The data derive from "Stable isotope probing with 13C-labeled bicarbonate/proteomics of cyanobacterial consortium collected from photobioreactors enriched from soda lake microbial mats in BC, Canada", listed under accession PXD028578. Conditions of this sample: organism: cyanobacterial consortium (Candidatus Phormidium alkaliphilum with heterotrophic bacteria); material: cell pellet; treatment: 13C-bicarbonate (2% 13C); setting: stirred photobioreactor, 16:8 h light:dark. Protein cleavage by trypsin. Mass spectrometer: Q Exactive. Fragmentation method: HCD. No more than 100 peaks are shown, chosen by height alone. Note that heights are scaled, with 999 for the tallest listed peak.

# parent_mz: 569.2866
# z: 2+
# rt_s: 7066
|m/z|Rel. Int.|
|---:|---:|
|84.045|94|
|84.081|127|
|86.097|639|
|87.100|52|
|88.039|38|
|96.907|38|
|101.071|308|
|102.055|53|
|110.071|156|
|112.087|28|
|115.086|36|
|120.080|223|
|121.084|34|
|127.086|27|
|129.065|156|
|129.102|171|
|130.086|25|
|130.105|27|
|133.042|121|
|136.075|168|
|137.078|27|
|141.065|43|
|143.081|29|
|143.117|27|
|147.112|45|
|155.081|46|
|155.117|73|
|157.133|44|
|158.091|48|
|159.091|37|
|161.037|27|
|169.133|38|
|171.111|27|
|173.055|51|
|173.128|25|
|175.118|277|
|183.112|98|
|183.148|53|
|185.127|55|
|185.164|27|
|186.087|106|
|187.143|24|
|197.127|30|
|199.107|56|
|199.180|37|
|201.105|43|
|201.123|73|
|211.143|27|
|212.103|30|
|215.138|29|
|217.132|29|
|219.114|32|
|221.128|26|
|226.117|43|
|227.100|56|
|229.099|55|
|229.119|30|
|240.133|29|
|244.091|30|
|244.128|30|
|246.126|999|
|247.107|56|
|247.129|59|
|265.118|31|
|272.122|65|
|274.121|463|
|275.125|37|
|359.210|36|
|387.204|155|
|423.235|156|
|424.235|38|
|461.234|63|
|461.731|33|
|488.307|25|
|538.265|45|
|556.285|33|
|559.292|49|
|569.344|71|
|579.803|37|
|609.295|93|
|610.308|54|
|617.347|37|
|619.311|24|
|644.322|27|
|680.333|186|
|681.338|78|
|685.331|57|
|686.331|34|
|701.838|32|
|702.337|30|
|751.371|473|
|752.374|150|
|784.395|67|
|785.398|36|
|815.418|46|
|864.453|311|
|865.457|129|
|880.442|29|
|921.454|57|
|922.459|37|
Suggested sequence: C[Carbamidomethyl]LIAAADTFR 0.90
Mods: carbamidomethylation on C1
Intensity explained: 57%
Bonds covered: 7 of 9
Peak assignments: 86.097 = immonium L/I, 87.100 = immonium L/I isotope, 88.039 = immonium D, 112.087 = immonium R-NH3, 115.086 = int(AA-CO), 120.080 = immonium F, 121.084 = immonium F isotope, 133.042 = a1, 143.081 = int(AA), 157.133 = int(IA-CO), 158.091 = y1-NH3, 175.118 = y1, 185.127 = int(IA), 246.126 = a2, 247.129 = a2 isotope, 274.121 = b2, 275.125 = b2 isotope, 359.210 = a3, 387.204 = b3, 423.235 = y3, 424.235 = y3 isotope, 538.265 = y4, 609.295 = y5, 680.333 = y6, 681.338 = y6 isotope, 751.371 = y7, 752.374 = y7 isotope, 864.453 = y8, 865.457 = y8 isotope